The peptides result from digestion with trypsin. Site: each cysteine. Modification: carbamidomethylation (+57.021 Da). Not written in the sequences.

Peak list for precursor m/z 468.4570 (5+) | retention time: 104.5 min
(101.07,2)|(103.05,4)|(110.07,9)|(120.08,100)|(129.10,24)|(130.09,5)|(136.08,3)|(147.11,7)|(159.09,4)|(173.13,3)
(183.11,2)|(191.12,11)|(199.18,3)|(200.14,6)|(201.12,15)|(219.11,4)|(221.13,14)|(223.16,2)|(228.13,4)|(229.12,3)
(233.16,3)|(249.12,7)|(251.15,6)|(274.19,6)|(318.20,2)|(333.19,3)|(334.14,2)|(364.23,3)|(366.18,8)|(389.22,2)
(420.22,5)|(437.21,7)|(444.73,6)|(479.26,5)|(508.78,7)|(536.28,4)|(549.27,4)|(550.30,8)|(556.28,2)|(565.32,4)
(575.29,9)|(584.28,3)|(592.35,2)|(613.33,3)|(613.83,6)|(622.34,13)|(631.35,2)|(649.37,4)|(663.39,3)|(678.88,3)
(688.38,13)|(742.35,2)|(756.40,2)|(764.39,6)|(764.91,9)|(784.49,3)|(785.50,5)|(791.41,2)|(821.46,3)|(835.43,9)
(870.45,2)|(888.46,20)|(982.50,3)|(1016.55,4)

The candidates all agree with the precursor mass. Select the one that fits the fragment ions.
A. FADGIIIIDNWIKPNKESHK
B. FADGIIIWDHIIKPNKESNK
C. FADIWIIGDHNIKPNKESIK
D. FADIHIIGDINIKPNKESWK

Option D: FADIHIIGDINIKPNKESWK. Totals of matched b and y ions: 4 for A, 3 for B, 4 for C and 19 for D.

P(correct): 99%
Annotation:
* 110.07 = immonium H
* 120.08 = immonium F
* 129.10 = y1-18
* 130.09 = y1-17
* 147.11 = y1
* 159.09 = immonium W
* 191.12 = a2
* 200.14 = int(IN-28)
* 201.12 = int(DI-28)
* 219.11 = b2
* 223.16 = int(IH-28)
* 228.13 = int(IN)
* 229.12 = int(DI)
* 251.15 = int(IH)
* 333.19 = y2
* 334.14 = b3
* 364.23 = int(IHI)
* 366.18 = int(DIH)
* 420.22 = y3
* 437.21 = int(ADIH)
* 444.73 = y7^2+
* 479.26 = int(DIHI)
* 508.78 = y8^2+
* 549.27 = y4
* 556.28 = a5
* 565.32 = y9^2+
* 584.28 = b5
* 613.83 = y10-17^2+
* 622.34 = y10^2+
* 631.35 = y16^3+
* 678.88 = y11^2+
* 742.35 = int(PNKESW)
* 756.40 = y13-17^2+
* 764.91 = y13^2+
* 791.41 = y6
* 821.46 = y14^2+
* 870.45 = y7-18
* 888.46 = y7
* 982.50 = b9
* 1016.55 = y8